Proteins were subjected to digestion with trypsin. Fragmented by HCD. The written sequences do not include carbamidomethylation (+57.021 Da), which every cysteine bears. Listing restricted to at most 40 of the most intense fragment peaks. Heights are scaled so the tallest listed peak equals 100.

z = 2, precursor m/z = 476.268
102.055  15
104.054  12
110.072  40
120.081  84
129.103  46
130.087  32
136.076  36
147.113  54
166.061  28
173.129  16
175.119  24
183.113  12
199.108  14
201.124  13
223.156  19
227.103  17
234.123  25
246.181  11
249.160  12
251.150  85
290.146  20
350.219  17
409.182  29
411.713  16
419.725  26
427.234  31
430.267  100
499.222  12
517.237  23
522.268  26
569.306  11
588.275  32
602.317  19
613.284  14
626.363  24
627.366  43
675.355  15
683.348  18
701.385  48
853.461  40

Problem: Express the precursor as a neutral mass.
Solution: Subtract 1.00728 from the m/z and multiply the result by 2: 950.521 Da.

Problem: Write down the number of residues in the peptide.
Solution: The peptide has 9 residues.

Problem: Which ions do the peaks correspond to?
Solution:
m/z 147.113: y1 +K
m/z 246.181: y2 +V
m/z 430.267: y4 +PS
m/z 602.317: y6 +GD
m/z 701.385: y7 +V
m/z 419.725: y8^2 +H
m/z 251.150: b2 +LH
m/z 350.219: b3 +V
m/z 522.268: b5 +GD
m/z 129.103: y1-H2O
m/z 130.087: y1-NH3
m/z 223.156: a2
m/z 409.182: internal HVGD
m/z 110.072: imm. H

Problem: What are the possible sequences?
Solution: LHVGDPSVK, firm, 99%

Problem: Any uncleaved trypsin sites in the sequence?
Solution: Missed sites: 0.

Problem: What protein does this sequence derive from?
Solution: Plakophilin-2 (PKP2, Q99959), residues 738 to 746.

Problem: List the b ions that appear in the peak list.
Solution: b2, b3 and b5.

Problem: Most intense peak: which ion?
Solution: The peak at m/z 430.267 is the ion y4, which here means the last 4 residues (PSVK), charge 1+.